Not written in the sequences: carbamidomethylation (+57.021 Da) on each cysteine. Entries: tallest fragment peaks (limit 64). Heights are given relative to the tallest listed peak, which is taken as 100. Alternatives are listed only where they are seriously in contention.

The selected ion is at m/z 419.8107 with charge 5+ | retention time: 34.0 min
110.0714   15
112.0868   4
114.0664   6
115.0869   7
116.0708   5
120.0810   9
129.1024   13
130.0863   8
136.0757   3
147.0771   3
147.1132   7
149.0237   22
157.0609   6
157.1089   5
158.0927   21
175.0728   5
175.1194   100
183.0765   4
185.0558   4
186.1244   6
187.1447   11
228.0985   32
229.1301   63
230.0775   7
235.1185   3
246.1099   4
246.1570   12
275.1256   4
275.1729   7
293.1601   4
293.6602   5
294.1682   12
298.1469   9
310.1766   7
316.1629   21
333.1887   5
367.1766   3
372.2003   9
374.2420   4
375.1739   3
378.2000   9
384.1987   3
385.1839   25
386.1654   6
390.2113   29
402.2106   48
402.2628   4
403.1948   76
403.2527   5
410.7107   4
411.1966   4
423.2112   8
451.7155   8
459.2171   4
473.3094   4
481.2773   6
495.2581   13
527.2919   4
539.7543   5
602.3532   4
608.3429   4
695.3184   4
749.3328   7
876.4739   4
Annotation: none made
Call: no confident match

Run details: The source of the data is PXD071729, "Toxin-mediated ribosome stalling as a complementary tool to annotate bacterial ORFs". The sample was obtained from Mycobacterium tuberculosis H37Rv. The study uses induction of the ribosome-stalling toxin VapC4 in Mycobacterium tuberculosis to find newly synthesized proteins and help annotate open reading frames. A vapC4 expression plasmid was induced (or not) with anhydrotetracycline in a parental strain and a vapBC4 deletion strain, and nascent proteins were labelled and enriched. Digestion: trypsin. Instrument of acquisition: Orbitrap Eclipse.